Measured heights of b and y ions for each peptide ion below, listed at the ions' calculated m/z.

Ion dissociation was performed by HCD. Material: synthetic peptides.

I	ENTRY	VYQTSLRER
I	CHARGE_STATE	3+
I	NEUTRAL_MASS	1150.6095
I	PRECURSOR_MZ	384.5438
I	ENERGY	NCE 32
Peak m/z;norm. int.;assignment
175.119;0.220;y1
263.139;0.020;b2
287.177;0.020;y4(2+)
304.162;0.060;y2
330.693;0.050;y5(2+)
381.217;0.170;y6(2+)
445.246;0.670;y7(2+)
460.263;0.010;y3
526.778;1.000;y8(2+)
573.347;0.010;y4
660.379;0.060;y5
761.426;0.120;y6
889.485;0.010;y7

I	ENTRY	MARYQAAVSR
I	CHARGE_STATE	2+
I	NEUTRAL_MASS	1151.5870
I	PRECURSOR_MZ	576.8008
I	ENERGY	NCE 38
Peak m/z;norm. int.;assignment
175.119;1.000;y1
203.085;0.230;b2
262.151;0.190;y2
325.658;0.050;b5(2+)
359.186;0.270;b3
361.176;0.130;b6(2+)
361.219;0.080;y3
396.695;0.080;b7(2+)
432.257;0.190;y4
446.229;0.030;b8(2+)
475.762;0.060;y8(2+)
503.294;0.490;y5
511.281;0.120;y9(2+)
522.249;0.090;b4
631.352;0.510;y6
650.308;0.100;b5
721.345;0.280;b6
792.382;0.760;b7
794.416;0.930;y7
891.451;0.400;b8
978.483;0.230;b9

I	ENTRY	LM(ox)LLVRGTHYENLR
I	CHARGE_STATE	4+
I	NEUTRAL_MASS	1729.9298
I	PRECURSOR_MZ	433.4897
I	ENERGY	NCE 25
Peak m/z;norm. int.;assignment
175.119;0.030;y1
261.127;0.080;b2
288.203;0.010;y2
346.536;0.020;b9(3+)
347.680;0.070;y5(2+)
374.211;0.030;b3
402.246;0.100;y3
415.555;0.030;y10(3+)
416.209;0.020;y6(2+)
443.904;0.020;b11(3+)
453.249;0.100;y11(3+)
487.295;0.040;b4
490.944;1.000;y12(3+)
495.244;0.020;y8(2+)
519.300;0.190;b9(2+)
531.289;0.150;y4
539.956;0.900;y13(3+)
573.294;0.010;y9(2+)
622.828;0.100;y10(2+)
679.370;0.170;y11(2+)
694.352;0.120;y5
735.912;0.030;y12(2+)

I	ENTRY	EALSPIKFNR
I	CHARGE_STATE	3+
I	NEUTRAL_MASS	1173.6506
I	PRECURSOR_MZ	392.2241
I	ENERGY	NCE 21
Peak m/z;norm. int.;assignment
282.666;0.030;y4(2+)
289.162;0.010;y2
339.208;0.030;y5(2+)
387.735;0.980;y6(2+)
431.251;1.000;y7(2+)
436.230;0.080;y3
487.793;0.280;y8(2+)
523.311;0.040;y9(2+)
564.325;0.100;y4
677.409;0.020;y5
774.462;0.020;y6